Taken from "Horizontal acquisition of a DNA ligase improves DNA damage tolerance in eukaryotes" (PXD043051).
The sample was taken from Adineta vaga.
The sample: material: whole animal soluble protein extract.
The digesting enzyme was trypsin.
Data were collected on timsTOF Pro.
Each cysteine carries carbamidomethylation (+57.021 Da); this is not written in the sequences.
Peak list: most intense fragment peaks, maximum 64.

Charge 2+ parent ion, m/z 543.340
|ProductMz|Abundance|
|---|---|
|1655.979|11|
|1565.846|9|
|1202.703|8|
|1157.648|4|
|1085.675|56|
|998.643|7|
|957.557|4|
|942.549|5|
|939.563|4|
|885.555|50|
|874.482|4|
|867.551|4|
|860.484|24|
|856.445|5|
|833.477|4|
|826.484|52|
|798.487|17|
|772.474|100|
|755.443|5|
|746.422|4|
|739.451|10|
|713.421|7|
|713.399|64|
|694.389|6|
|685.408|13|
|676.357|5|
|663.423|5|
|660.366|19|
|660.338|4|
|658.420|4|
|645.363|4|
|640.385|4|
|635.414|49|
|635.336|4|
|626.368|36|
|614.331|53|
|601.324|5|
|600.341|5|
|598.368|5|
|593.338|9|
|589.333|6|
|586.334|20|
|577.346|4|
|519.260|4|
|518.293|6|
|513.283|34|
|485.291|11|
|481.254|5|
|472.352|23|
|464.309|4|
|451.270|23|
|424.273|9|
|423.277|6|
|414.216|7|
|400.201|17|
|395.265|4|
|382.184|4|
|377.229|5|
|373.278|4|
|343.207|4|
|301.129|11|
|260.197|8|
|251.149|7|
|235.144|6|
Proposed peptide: SLLHYVLLK - favoured, 65%; else SILHYVLLK - outside chance, 35%
The I/L forms fit the peaks equally well.
Precursor neutral mass: 1084.665 Da
Peaks accounted for (first sequence):
ion	m/z
internal LH	251.149
y2	260.197
internal HY	301.129
y3	373.278
internal HYV	400.201
internal LHY	414.216
b4	451.270
y4	472.352
internal LHYV	513.283
a5	586.334
b5	614.331
y5	635.414
a6	685.408
b6	713.399
y6-17	755.443
y6	772.474
a7	798.487
b7	826.484
y7	885.555
b8	939.563
y8	998.643
precursor	1085.675